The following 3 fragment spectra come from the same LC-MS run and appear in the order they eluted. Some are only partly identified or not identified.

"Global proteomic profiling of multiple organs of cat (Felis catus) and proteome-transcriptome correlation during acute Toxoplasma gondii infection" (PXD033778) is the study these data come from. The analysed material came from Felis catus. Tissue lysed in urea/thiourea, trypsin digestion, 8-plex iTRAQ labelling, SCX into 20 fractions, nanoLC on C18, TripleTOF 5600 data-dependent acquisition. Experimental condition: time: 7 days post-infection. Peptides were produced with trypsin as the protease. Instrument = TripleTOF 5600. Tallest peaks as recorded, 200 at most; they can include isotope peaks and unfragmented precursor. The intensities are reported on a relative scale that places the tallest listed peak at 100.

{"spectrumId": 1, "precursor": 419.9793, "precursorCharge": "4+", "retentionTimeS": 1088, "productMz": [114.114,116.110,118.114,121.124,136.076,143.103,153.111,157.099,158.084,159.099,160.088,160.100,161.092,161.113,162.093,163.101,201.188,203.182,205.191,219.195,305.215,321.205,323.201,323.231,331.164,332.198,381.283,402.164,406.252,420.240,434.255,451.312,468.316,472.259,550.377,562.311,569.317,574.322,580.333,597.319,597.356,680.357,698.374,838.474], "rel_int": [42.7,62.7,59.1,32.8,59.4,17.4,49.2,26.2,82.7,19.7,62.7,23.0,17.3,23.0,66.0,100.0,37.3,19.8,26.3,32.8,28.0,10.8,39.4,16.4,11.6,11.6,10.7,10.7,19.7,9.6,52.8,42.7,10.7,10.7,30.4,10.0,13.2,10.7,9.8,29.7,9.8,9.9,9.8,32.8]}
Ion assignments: [(451.312, "y1+"), (550.377, "y2+"), (434.255, "b1+"), (597.319, "b2+"), (698.374, "b3+"), (680.357, "b3-H2O+"), (406.252, "a1+"), (569.317, "a2+"), (136.076, "Imm-Y"), (305.215, "tag ion"), (114.114, "reporter ion"), (116.110, "reporter ion"), (118.114, "reporter ion")]
Suggested sequence: (+304.21)-EYTEDGQVK(+304.21)
Certainty: likely, 65%
Also possible: other (long shot, 35%)

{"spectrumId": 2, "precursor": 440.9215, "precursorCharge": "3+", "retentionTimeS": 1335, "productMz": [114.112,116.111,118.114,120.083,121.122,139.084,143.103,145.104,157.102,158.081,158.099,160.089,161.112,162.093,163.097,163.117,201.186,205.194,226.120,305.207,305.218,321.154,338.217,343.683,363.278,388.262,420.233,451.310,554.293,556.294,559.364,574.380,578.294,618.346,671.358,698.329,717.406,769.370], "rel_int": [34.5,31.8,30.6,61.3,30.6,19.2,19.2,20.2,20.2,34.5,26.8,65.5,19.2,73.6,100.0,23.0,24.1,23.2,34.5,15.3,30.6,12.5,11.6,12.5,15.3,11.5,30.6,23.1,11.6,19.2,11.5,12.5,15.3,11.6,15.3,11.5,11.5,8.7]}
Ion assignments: no ion series assigned
Suggested sequence: not identified

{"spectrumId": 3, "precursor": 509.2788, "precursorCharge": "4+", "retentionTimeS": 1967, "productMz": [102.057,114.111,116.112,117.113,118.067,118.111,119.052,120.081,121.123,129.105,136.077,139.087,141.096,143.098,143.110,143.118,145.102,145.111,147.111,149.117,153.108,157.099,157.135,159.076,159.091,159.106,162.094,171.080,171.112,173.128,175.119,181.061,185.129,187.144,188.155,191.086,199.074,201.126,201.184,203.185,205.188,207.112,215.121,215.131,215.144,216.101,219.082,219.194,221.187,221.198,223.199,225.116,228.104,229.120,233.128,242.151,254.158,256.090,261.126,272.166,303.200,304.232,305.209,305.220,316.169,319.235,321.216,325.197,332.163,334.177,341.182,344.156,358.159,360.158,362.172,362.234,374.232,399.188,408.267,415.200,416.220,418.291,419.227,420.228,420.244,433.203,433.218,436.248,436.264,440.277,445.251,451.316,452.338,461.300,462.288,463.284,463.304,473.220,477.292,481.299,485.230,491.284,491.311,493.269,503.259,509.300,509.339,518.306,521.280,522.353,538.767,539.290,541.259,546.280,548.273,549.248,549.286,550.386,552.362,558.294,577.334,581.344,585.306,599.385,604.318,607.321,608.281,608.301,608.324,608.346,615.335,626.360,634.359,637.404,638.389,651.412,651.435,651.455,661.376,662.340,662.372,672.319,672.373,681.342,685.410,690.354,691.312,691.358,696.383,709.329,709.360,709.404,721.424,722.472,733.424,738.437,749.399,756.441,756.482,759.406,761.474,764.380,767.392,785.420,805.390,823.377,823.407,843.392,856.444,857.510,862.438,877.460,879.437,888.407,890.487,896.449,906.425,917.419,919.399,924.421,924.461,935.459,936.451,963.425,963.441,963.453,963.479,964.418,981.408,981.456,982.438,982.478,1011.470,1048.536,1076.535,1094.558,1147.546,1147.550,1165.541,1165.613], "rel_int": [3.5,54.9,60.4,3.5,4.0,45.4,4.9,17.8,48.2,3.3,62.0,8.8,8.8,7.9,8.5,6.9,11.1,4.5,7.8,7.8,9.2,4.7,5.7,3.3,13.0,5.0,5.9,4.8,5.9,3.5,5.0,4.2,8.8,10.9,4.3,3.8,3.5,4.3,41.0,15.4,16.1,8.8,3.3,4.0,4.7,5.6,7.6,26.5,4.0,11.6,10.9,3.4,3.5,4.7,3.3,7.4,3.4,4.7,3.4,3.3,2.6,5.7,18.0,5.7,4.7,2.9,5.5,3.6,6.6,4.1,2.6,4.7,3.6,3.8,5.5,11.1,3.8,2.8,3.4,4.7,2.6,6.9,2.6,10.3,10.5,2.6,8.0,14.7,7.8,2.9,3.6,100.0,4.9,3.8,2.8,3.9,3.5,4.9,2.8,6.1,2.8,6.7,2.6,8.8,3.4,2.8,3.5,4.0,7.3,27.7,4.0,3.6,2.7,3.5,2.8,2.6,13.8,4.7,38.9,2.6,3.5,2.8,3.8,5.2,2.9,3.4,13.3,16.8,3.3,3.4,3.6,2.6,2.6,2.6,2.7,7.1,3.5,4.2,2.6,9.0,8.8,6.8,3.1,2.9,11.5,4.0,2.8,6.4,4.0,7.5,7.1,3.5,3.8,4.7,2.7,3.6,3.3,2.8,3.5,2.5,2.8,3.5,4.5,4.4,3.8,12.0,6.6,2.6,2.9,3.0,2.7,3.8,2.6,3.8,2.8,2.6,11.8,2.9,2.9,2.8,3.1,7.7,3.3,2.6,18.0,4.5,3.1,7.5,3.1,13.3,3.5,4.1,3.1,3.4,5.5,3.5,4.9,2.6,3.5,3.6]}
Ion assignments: no ion series assigned
Suggested sequence: no reliable match